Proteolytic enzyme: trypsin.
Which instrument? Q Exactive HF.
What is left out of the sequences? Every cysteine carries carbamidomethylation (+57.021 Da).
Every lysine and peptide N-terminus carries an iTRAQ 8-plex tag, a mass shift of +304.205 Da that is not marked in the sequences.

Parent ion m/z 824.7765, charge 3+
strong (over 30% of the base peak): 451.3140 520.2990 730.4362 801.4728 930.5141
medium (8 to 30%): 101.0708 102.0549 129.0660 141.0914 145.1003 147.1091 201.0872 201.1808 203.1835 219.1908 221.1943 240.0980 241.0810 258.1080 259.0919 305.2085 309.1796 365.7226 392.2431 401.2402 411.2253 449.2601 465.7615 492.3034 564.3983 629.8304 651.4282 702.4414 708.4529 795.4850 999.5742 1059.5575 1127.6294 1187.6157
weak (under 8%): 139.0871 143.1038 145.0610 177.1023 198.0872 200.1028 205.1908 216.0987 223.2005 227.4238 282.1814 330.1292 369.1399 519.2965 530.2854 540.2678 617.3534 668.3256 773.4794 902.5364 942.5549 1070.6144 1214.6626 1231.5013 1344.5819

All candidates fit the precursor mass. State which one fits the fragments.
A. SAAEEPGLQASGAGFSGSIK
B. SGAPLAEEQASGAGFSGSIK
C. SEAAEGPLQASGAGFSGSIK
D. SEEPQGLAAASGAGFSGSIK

Option B. Number of matched b and y ions: 13 for A, 19 for B, 13 for C and 12 for D.

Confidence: confident, 99%
Identified fragments: 451.3140 is y1+, 564.3983 is y2+, 651.4282 is y3+, 708.4529 is y4+, 795.4850 is y5+, 942.5549 is y6+, 999.5742 is y7+, 1070.6144 is y8+, 1127.6294 is y9+, 1214.6626 is y10+, 392.2431 is b1+, 449.2601 is b2+, 520.2990 is b3+, 617.3534 is b4+, 730.4362 is b5+, 801.4728 is b6+, 930.5141 is b7+, 1059.5575 is b8+, 1187.6157 is b9+, 492.3034 is a3+, 702.4414 is a5+, 773.4794 is a6+, 129.0660 is int GA, 145.0610 is int SG, 198.0872 is int ASG-H2O, 200.1028 is int QA, 201.0872 is int AE, 216.0987 is int ASG, 240.0980 is int EQ-H2O, 241.0810 is int EE-H2O, 258.1080 is int EQ, 259.0919 is int EE, 282.1814 is int APL, 330.1292 is int AEE, 411.2253 is int PLAE, 540.2678 is int PLAEE, 668.3256 is int PLAEEQ, 101.0708 is imm(Q), 102.0549 is imm(E), 305.2085 is tag ion